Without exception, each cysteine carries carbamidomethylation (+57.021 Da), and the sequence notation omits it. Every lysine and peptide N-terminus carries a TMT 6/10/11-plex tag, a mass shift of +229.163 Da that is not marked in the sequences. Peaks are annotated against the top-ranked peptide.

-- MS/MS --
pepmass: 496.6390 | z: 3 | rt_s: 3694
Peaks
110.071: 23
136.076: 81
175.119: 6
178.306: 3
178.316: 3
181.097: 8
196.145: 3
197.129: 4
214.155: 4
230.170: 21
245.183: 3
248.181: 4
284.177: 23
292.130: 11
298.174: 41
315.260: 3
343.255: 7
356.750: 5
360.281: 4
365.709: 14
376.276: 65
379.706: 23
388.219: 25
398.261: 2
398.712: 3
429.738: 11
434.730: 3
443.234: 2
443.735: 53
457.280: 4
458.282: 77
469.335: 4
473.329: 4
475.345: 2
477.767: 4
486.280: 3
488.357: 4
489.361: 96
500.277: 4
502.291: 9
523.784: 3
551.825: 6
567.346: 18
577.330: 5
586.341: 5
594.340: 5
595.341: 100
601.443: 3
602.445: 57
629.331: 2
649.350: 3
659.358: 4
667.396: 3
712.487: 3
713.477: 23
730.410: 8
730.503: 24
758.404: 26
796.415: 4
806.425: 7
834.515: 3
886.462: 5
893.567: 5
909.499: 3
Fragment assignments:
376.276,y1+ +K
489.361,y2+ +L
245.183,y2++
602.445,y3+ +I
730.503,y4+ +Q
893.567,y5+ +Y
343.255,b1+ +L
458.282,b2+ +D
595.341,b3+ +H
298.174,b3++
758.404,b4+ +Y
379.706,b4++
886.462,b5+ +Q
443.735,b5++
500.277,b6++ +I
713.477,y4-NH3+
577.330,b3-H2O+
434.730,b5-H2O++
315.260,a1+
567.346,a3+
730.410,a4+
292.130,internal YQ
110.071,H immonium
136.076,Y immonium
230.170,whole tag
Rank 1: LDHYQILK 0.99
Formula: C64[13C]8H116N14[15N]2O17
Monoisotopic mass: 1486.8913 Da
Mass error: +2.6 ppm
Explained intensity: 79%

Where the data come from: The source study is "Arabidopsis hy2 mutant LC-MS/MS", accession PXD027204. The sample derives from Arabidopsis thaliana. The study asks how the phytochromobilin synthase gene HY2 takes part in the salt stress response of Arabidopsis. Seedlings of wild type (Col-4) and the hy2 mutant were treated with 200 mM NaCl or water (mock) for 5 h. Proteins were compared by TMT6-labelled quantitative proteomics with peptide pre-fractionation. The sample: strain: Col-4; material: seedlings; genotype: wild type; medium: half-strength Murashige and Skoog, 1% sucrose, agar; fraction: 5. Proteins were proteolysed with trypsin. How were the spectra acquired? On Orbitrap Fusion Lumos, using HCD.